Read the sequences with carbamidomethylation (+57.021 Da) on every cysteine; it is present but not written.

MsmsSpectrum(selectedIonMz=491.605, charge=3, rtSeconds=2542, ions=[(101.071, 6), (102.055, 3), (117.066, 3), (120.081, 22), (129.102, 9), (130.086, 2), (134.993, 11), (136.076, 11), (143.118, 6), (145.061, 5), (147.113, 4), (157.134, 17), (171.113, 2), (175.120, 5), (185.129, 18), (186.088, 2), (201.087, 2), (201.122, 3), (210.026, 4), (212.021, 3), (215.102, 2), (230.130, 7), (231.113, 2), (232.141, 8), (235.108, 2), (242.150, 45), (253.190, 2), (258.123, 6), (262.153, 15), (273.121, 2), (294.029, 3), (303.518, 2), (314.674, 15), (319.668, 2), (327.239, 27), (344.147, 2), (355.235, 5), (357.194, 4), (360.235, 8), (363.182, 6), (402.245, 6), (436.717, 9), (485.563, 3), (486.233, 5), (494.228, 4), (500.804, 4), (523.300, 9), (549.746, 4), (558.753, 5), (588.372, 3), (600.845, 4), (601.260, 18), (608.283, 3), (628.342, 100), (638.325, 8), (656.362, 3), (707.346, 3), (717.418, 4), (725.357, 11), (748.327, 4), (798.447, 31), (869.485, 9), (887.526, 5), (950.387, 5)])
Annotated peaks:
147.113	y1
588.372	y5
717.418	y6
887.526	y8
500.804	y9 2+
600.845	y11 2+
145.061	b2
273.121	b3
129.102	y1-H2O
130.086	y1-NH3
656.362	y12-NH3 2+
117.066	a2
101.071	immonium Q
102.055	immonium E
Peptide call: SGQAELGIEALKEK
Match probability: 0.90
Alternatives: -
Molecular formula: C63H109N17O23 | Explained intensity: 10% | Bonds covered: 7 of 13 | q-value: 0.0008 | Source protein: Cell division protein FtsZ (ftsZ, A0ABT6TJY6) | Residues whose order the peaks leave open: S1-G2, A4-E5, G7-I8, A10-E13

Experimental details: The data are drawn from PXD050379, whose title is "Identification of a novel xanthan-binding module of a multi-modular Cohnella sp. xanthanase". In terms of species, the sample is from Cohnella sp. Sample conditions: strain: 56 VKM B-36720; genome: JAZDQE000000000; material: culture supernatant (secretome); extract: in-gel tryptic digest. For digestion, trypsin was used. Recorded with HCD fragmentation (instrument: Q Exactive HF).